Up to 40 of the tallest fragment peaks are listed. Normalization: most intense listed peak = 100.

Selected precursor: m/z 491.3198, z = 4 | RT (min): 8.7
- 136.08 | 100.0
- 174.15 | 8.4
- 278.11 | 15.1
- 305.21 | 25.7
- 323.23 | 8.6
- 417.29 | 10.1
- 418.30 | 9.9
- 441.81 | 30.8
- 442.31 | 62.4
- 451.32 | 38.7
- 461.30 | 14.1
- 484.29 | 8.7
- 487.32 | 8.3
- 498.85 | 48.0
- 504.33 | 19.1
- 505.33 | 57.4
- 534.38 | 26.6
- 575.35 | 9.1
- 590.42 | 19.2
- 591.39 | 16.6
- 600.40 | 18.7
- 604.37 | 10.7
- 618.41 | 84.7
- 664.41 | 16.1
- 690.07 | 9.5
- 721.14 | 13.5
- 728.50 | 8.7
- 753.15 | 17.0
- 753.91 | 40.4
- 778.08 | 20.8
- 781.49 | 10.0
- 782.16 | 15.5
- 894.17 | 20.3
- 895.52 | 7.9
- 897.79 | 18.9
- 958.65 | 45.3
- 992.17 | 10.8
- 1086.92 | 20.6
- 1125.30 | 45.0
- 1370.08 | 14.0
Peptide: (tmtpro)-LSIYNALK(tmtpro)K(tmtpro)
Est. probability: 0.99
Precursor error: +0.3 ppm
Matched intensity: 57%
Cleavages seen: 8 of 8
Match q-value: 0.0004
Taxon: Homo sapiens
Neutral mass: 1961.250 Da
Order not shown by the fragments: none
Assigned peaks: immonium Y (136.08), int(YN) (278.11), whole tag (305.21), b1 (418.30), y2++ (442.31), y1 (451.32), b2-H2O (487.32), y3++ (498.85), b2 (505.33), y4++ (534.38), a3 (590.42), y5++ (591.39), b3-H2O (600.40), b3 (618.41), y6-NH3++ (664.41), b4 (781.49), b5 (895.52)

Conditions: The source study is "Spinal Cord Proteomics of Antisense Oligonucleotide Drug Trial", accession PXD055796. The sample comes from Homo sapiens. Experimental condition: run type: fraction series; material: spinal cord tissue; extract: high-pH reversed-phase peptide fraction; fraction: 58. Proteins were proteolysed with trypsin. Fragmentation: HCD; instrument: Orbitrap Astral.